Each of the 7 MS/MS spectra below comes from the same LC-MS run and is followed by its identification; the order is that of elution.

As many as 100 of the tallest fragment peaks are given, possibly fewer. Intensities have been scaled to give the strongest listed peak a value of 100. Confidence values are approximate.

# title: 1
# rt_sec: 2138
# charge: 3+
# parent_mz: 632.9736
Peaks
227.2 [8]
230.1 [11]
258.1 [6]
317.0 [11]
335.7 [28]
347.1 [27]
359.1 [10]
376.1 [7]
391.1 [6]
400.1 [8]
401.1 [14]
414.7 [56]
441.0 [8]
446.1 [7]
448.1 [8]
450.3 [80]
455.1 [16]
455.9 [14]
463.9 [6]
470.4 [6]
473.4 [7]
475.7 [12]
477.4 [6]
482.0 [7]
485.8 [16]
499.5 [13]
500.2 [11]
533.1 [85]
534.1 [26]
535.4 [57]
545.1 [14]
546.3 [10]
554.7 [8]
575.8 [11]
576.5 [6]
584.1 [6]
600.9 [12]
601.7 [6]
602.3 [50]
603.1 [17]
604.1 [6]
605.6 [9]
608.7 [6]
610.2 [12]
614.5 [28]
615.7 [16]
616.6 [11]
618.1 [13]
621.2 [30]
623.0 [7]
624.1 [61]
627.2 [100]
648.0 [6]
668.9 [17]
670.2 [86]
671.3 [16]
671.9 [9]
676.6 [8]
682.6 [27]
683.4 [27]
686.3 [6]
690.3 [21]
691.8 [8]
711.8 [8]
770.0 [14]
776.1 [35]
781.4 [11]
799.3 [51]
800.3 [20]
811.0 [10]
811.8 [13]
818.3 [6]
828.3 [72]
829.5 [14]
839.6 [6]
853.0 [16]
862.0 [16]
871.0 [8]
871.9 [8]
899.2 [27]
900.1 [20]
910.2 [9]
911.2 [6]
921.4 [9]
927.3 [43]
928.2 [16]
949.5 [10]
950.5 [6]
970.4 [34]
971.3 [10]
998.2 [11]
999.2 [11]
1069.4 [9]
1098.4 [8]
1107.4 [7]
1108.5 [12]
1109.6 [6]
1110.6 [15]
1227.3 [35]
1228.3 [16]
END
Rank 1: (tmt)-EWGPEAAQEHGEATR
Probability: 0.99
Annotation: 335.7 is y6^2 | 347.1 is y3 | 359.1 is b1 | 391.1 is y7-18^2 | 414.7 is b5^2 | 450.3 is b6^2 | 485.8 is b7^2 | 533.1 is y5 | 534.1 is y5+i | 535.4 is y10^2 | 545.1 is b2 | 584.1 is b3-18 | 602.3 is b3 | 614.5 is b9^2 | 627.2 is p-18^3 | 648.0 is y12^2 | 670.2 is y6 | 671.3 is y6+i | 676.6 is y13^2 | 682.6 is b10^2 | 770.0 is y14^2 | 776.1 is b12^2 | 799.3 is y7 | 800.3 is y7+i | 811.8 is b13^2 | 828.3 is b5 | 829.5 is b5+i | 853.0 is b14-18^2 | 862.0 is b14^2 | 927.3 is y8 | 928.2 is y8+i | 970.4 is b7 | 971.3 is b7+i | 998.2 is y9 | 1069.4 is y10 | 1098.4 is b8

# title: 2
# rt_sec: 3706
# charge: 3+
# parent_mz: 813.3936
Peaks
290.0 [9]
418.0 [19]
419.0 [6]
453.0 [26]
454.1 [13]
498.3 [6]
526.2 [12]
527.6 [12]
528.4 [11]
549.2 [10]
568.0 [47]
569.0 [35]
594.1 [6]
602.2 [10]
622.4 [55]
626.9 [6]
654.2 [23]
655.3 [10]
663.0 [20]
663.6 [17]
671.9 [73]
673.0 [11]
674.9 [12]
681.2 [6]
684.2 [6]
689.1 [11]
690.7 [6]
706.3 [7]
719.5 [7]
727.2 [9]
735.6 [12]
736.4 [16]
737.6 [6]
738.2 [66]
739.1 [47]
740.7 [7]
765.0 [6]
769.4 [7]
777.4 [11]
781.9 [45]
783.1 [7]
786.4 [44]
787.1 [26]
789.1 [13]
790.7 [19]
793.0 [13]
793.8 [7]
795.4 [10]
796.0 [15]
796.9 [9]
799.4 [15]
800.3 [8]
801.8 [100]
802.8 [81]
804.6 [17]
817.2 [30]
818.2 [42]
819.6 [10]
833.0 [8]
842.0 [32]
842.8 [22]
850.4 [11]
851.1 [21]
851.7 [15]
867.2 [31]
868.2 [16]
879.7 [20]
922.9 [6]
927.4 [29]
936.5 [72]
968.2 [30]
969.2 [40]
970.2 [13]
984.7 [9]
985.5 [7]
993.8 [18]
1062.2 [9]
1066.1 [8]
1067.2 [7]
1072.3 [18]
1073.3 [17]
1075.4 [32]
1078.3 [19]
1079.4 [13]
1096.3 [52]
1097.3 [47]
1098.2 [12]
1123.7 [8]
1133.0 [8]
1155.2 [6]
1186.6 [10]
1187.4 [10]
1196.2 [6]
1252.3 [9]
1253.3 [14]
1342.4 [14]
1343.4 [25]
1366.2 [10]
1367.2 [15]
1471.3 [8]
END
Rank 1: (tmt)-STPSSQPSANGVQTEGLDYDR
Probability: 0.99
Annotation: 290.0 is y2 | 418.0 is b2 | 419.0 is b2+i | 453.0 is y3 | 568.0 is y4 | 594.1 is b10^2 | 602.2 is b4 | 622.4 is b11^2 | 626.9 is y11^2 | 671.9 is b12^2 | 681.2 is y5 | 684.2 is y12^2 | 689.1 is b5 | 719.5 is y13^2 | 735.6 is b13^2 | 738.2 is y6 | 777.4 is b14-18^2 | 786.4 is b14^2 | 817.2 is b6 | 851.1 is b15^2 | 867.2 is y7 | 868.2 is y7+i | 879.7 is b16^2 | 968.2 is y8 | 993.8 is b18^2 | 1072.3 is b9 | 1075.4 is b19^2 | 1078.3 is y9-18 | 1079.4 is y9-18+i | 1096.3 is y9 | 1252.3 is y11

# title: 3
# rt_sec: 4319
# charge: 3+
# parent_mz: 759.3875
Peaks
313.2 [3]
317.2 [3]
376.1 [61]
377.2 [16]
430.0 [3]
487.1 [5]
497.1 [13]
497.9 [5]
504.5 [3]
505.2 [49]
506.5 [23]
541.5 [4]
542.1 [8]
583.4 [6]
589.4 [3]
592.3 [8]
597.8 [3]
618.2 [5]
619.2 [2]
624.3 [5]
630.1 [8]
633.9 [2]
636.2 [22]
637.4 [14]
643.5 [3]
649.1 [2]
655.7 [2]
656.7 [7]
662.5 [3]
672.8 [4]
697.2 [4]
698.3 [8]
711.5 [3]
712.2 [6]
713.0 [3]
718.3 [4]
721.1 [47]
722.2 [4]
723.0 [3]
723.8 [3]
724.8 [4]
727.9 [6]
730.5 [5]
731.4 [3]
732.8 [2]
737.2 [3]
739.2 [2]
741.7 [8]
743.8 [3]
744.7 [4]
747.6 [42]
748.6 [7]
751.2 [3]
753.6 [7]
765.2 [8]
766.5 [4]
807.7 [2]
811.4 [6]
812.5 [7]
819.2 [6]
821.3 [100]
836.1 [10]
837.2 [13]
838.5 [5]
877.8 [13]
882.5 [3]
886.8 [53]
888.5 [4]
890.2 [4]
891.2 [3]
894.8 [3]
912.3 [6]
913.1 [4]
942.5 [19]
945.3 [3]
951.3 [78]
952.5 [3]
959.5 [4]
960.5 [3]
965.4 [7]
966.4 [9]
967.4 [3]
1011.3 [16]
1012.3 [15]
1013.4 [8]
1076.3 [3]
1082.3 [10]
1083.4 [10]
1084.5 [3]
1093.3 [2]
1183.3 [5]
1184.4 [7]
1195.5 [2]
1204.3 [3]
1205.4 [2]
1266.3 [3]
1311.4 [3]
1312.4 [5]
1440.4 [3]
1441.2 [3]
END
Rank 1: (tmt)-SGPPEGGTVATQEAEMEK(tmt)
Probability: 0.99
Annotation: 376.1 is y1 | 377.2 is y1+i | 487.1 is y2-18 | 497.1 is b9-18^2 | 505.2 is y2 | 506.5 is b9^2 | 542.1 is b10^2 | 618.2 is y3-18 | 636.2 is y3 | 697.2 is b5 | 721.1 is b13^2 | 765.2 is y4 | 819.2 is y5-17 | 821.3 is b15^2 | 836.1 is y5 | 877.8 is b16-17^2 or b16-18^2 | 886.8 is b16^2 | 912.3 is b8 | 951.3 is b17^2 | 1011.3 is b9 | 1082.3 is b10 | 1093.3 is y7

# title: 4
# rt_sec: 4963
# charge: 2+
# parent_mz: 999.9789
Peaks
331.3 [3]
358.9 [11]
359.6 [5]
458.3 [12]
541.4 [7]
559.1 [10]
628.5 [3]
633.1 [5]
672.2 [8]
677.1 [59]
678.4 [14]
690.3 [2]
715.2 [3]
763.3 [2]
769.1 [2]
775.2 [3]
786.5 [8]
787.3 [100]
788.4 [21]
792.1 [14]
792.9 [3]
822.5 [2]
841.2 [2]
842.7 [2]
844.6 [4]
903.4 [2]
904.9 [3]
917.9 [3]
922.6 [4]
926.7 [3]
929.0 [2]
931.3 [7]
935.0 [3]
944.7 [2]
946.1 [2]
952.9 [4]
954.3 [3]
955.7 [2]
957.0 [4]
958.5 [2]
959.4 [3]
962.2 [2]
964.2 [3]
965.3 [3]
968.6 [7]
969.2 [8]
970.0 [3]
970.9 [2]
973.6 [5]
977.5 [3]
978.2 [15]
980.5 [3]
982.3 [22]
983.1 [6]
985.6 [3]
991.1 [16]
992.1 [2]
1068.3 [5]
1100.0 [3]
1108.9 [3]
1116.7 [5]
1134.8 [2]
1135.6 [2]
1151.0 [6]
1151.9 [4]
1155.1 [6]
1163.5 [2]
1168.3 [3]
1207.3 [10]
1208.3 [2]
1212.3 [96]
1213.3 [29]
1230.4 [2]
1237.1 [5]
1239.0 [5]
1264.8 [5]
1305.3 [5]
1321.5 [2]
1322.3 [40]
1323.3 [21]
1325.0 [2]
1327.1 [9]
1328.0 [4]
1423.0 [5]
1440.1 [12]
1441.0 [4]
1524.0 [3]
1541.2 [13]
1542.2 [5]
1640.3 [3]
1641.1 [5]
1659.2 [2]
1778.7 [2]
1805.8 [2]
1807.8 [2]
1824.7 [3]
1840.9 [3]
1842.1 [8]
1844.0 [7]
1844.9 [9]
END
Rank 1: (tmt)-EVTLDGSFEDTGNTER
Probability: 0.99
Annotation: 358.9 is b1 | 458.3 is b2 | 559.1 is b3 | 672.2 is b4 | 677.1 is y6 | 769.1 is b5-18 | 787.3 is b5 | 788.4 is b5+i | 792.1 is y7 | 792.9 is y7+i | 931.3 is b7 | 991.1 is p-18^2 | 1068.3 is y9 | 1155.1 is y10 | 1207.3 is b9 | 1208.3 is b9+i | 1212.3 is y11 | 1213.3 is y11+i | 1322.3 is b10 | 1323.3 is b10+i | 1327.1 is y12 | 1328.0 is y12+i | 1440.1 is y13 | 1441.0 is y13+i | 1541.2 is y14 | 1542.2 is y14+i | 1824.7 is b15

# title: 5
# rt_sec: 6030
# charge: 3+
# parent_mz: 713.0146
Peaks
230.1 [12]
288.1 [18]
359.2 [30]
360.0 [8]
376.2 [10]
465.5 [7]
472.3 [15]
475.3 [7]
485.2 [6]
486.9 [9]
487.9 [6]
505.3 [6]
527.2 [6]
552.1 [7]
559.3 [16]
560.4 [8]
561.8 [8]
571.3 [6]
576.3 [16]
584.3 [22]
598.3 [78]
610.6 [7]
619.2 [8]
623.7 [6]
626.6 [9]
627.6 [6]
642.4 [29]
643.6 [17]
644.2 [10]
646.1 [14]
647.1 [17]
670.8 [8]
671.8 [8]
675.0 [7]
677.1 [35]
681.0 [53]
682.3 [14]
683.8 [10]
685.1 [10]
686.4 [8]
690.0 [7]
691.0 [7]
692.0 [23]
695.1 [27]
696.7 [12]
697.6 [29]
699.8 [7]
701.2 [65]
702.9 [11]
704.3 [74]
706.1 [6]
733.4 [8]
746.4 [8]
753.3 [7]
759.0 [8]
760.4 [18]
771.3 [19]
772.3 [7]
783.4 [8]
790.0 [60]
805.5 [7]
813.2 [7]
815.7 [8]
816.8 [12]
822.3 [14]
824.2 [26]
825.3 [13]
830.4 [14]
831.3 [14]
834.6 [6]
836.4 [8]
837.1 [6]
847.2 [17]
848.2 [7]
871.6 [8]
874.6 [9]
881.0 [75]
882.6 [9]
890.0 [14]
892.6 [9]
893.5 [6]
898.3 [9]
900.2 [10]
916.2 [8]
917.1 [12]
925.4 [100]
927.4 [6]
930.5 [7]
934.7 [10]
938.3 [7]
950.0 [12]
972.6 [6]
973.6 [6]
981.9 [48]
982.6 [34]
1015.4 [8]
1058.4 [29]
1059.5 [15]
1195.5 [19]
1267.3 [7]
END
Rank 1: (tmt)-VELAEEDDC(cam)SNSSLALR
Probability: 0.90
Annotation: 288.1 is y2 | 359.2 is y3 | 360.0 is y3+i | 472.3 is y4 | 559.3 is y5 | 561.8 is y10^2 | 571.3 is b3 | 619.2 is y11^2 | 642.4 is b4 | 683.8 is y12^2 | 746.4 is b11^2 | 753.3 is b5-18 | 760.4 is y7 | 771.3 is b5 | 772.3 is b5+i | 790.0 is b12^2 | 830.4 is y8-17 | 881.0 is b14-18^2 | 890.0 is b14^2 | 925.4 is b15^2 | 981.9 is b16^2 | 1015.4 is b7

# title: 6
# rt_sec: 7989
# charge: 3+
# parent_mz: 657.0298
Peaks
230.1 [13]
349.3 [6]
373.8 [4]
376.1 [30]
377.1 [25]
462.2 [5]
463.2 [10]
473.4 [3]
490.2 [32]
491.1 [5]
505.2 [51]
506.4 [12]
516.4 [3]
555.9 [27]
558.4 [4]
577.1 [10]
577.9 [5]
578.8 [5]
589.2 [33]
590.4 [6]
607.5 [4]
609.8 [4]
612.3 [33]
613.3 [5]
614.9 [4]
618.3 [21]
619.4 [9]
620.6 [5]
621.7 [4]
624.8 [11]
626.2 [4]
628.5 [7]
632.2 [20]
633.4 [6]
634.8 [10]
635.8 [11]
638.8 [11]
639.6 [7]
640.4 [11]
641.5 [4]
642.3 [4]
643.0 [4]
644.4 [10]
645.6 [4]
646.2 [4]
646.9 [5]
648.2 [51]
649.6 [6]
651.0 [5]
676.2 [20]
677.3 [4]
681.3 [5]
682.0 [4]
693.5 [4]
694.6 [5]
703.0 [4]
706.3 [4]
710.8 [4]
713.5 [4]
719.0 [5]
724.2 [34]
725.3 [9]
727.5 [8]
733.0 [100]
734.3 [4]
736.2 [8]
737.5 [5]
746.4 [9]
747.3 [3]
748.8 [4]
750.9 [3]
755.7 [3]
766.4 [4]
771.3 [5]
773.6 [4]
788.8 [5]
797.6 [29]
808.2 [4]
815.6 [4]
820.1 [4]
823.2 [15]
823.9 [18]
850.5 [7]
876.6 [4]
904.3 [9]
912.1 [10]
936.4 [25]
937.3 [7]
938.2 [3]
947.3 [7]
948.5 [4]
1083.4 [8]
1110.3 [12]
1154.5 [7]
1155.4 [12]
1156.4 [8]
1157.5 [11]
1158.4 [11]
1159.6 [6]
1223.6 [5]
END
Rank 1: (tmt)-SMIEQEYLQIEK(tmt)
Probability: 0.90
Annotation: 376.1 is y1 | 505.2 is y2 | 555.9 is b7^2 | 612.3 is b8^2 | 618.3 is y3 | 619.4 is y3+i | 640.4 is y8^2 | 676.2 is b9^2 | 733.0 is b10^2 | 746.4 is y4 | 747.3 is y4+i | 797.6 is b11^2 | 947.3 is b6 | 948.5 is b6+i | 1110.3 is b7 | 1223.6 is b8

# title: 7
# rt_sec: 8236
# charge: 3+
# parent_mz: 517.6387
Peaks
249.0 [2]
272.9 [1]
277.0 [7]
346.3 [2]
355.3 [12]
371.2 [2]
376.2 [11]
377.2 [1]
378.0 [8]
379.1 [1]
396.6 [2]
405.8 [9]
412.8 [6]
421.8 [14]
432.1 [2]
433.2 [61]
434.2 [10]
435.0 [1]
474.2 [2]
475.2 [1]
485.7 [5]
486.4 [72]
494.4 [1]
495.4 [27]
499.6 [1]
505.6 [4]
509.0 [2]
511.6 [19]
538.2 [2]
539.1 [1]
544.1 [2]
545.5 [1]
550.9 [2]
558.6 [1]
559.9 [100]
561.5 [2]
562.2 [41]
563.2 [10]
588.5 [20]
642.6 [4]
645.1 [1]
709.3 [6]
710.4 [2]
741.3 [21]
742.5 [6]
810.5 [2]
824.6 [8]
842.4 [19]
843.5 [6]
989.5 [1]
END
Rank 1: (tmt)-MLPAVTFEGK(tmt)
Probability: 0.99
Annotation: 355.3 is y4^2 | 371.2 is b5^2 | 376.2 is y1 | 377.2 is y1+i | 405.8 is y5^2 | 412.8 is b6-18^2 | 421.8 is b6^2 | 433.2 is y2 | 434.2 is y2+i | 486.4 is b7-18^2 | 495.4 is b7^2 | 511.6 is p-18^3 | 544.1 is y3-18 | 550.9 is b8-18^2 | 559.9 is b8^2 | 562.2 is y3 | 563.2 is y3+i | 588.5 is b9^2 | 709.3 is y4 | 710.4 is y4+i | 741.3 is b5 | 742.5 is b5+i | 842.4 is b6 | 843.5 is b6+i

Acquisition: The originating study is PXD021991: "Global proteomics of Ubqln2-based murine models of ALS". The study covers Homo sapiens and Mus musculus. The study asks how loss or mutation of the proteasome shuttle UBQLN2, linked to familial ALS/FTD, changes the proteome of mouse neural tissue. This dataset is one TMT10-plex of hippocampus from Ubqln2 knockout and wild-type littermate male mice. It was split into 12 high-pH reversed-phase fractions, each analysed by SPS-MS3. Experimental condition: material: hippocampus; tmt channels: Ubqln2 knockout and wild type littermates mixed; method: TMT10-plex SPS-MS3, Orbitrap Fusion; fraction: 5. The digesting enzyme was trypsin. Fragmentation type: CID. Fragment tolerance: 0.5 m/z.